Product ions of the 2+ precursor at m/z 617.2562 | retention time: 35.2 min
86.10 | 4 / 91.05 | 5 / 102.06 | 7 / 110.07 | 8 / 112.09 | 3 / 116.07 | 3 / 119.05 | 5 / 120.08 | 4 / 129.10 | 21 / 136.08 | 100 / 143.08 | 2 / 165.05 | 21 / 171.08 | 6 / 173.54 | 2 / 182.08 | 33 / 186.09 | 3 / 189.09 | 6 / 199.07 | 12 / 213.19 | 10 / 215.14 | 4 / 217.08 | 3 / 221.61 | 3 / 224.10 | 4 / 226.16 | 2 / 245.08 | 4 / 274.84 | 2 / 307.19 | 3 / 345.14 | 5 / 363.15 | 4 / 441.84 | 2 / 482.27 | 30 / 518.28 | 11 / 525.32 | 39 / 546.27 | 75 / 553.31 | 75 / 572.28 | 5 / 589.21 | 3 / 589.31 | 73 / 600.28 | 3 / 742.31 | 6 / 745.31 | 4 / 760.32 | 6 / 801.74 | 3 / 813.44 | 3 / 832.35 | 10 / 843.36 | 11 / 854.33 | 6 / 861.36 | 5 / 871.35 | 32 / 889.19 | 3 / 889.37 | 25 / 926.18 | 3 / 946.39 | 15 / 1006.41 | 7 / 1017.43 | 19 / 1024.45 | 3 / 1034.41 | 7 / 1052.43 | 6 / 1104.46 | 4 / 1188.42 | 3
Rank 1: ESANSRDEYY
Confidence: 0.99
Not ruled out: none
Chemical formula: C51H72N14O22 | Monoisotopic mass: 1232.4946 Da | Error: +2.7 ppm | Explained intensity: 39% | Backbone bonds with an ion: 9 of 9 | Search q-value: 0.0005 | Organism: Homo sapiens
Peak annotations:
- a1, 102.06
- imm(R-NH3), 112.09
- imm(Y), 136.08
- y1, 182.08
- a2, 189.09
- b2-H2O, 199.07
- b2, 217.08
- y2, 345.14
- y4, 589.21
- b7-H2O, 742.31
- y5, 745.31
- b7, 760.32
- y6, 832.35
- a8, 861.36
- b8-H2O, 871.35
- b8, 889.37
- y7, 946.39
- y8, 1017.43
- b9-H2O, 1034.41
- b9, 1052.43
- y9, 1104.46

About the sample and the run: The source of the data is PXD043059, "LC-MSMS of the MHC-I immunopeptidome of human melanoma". Source organism: Homo sapiens. Recorded for this sample: extract: MHC class I immunoprecipitated peptides. These peptides were analyzed without prior protease digestion. Analysis was carried out on orbitrap.